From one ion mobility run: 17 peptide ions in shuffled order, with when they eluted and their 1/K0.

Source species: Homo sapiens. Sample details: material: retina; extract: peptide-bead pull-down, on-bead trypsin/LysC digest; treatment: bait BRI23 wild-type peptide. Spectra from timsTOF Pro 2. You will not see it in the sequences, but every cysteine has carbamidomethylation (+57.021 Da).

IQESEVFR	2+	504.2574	16.4	0.837
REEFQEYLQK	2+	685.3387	19.6	0.968
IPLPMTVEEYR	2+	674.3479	33.0	0.993
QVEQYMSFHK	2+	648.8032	17.2	0.951
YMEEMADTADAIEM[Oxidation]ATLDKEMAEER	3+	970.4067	37.7	1.038
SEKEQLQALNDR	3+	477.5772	12.4	0.810
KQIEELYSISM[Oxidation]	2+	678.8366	31.8	0.964
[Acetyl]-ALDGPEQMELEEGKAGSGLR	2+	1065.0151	31.0	1.223
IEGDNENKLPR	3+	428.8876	9.2	0.771
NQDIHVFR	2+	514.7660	13.9	0.871
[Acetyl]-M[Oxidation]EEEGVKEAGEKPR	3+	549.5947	8.6	0.848
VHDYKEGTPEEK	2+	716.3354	5.6	0.967
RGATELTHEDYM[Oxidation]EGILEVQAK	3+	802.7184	31.2	0.966
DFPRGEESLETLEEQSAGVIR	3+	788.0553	35.6	1.036
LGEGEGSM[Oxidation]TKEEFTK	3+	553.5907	14.3	0.826
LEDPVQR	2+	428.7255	10.8	0.775
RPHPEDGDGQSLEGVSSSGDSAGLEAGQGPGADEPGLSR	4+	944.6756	20.7	0.995